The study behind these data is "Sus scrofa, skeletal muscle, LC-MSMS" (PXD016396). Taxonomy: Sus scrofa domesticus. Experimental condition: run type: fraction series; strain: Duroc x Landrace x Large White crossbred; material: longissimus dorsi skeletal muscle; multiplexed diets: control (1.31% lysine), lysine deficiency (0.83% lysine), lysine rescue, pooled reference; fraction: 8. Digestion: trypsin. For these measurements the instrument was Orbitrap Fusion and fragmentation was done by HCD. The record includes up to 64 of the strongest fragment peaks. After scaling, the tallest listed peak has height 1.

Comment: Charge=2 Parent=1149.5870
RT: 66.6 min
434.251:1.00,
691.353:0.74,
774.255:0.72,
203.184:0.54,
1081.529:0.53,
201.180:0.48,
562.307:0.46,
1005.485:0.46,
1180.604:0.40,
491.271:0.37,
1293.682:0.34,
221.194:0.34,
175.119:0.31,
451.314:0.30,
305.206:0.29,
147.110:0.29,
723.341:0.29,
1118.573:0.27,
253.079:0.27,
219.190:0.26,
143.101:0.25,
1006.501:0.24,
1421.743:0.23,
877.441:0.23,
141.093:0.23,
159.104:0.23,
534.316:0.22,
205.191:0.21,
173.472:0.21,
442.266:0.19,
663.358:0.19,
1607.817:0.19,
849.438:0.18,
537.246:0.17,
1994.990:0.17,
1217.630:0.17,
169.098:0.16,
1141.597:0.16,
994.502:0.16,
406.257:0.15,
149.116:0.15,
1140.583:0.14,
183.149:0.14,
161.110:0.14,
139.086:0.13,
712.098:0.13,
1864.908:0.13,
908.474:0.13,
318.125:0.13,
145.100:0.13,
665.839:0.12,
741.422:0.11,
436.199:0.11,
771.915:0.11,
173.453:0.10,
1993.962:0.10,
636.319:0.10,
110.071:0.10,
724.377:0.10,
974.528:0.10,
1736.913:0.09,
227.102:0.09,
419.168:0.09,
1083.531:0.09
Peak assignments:
mz,ion
175.119,y1
318.125,y2-NH3
406.257,a1
419.168,y3-NH3
434.251,b1
436.199,y3
491.271,b2
534.316,a3
537.246,y4
562.307,b3
636.319,y5
663.358,a4
691.353,b4
723.341,y6
849.438,a5
877.441,b5
994.502,y9
1005.485,b6
1081.529,y10
1118.573,b7
1140.583,prec-H2O++
1180.604,y11
1217.630,b8
1293.682,y12
1421.743,y13
1607.817,y14
1864.908,y17
Proposed peptide: (itraq8)-EGAEWQLVSSAISVTTC(cam)R
P(correct): 0.99
Modified residues: an iTRAQ 8-plex tag on the N-terminus and carbamidomethylation on C17 | Elemental formula: C91[13C]7H160N27[15N]O33S | Theoretical neutral mass: 2297.1629 Da | Mass error: -1.5 ppm | Intensity explained: 50% | Bonds covered: 14 of 17